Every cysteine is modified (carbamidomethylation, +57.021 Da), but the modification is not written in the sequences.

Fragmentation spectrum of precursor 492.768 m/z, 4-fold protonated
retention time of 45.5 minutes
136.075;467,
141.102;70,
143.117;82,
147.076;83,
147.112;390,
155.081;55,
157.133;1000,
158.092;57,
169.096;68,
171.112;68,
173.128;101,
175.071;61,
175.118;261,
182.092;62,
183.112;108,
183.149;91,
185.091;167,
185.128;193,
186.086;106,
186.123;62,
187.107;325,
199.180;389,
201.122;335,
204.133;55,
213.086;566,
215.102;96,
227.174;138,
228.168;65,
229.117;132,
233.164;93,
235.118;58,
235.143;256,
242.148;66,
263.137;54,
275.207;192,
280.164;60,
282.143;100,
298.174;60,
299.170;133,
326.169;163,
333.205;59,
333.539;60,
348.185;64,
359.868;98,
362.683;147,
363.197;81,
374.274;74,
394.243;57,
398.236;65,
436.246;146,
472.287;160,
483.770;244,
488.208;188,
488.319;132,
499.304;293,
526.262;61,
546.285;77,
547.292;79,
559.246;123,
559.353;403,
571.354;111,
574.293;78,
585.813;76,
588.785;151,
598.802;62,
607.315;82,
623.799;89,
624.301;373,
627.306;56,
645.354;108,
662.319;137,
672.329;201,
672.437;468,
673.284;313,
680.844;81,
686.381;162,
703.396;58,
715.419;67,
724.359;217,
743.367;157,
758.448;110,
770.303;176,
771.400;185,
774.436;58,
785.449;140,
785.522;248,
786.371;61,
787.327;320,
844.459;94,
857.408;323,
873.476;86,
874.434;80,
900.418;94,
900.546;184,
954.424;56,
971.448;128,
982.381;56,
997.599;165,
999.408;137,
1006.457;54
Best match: AISREDANNPDILANVKK
Estimated probability: 99%
Calculated monoisotopic mass: 1967.0436 Da; Explained intensity: 34%; Bonds covered: 13 of 17; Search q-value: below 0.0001; Protein match: RRM domain-containing protein (A0A671Y6Y4); Protein positions: 81-98; Protein's organism: Sparus aurata
Explained peaks: 147.112 -> y1, 157.133 -> a2, 185.128 -> b2, 275.207 -> y2, 299.170 -> int LAN, 326.169 -> int PDI, 333.205 -> y9^3, 333.539 -> y9^3 13C, 374.274 -> y3, 398.236 -> int LANV, 488.208 -> int SRED, 488.319 -> y4, 499.304 -> y9^2, 559.353 -> y5, 672.329 -> b6, 672.437 -> y6, 743.367 -> b7, 785.522 -> y7, 857.408 -> b8, 900.546 -> y8, 954.424 -> b9-17, 971.448 -> b9, 997.599 -> y9

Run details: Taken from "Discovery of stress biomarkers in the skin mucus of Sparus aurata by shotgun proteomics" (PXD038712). Origin (species): Sparus aurata. Digestion enzyme: trypsin. MS instrument: Q Exactive.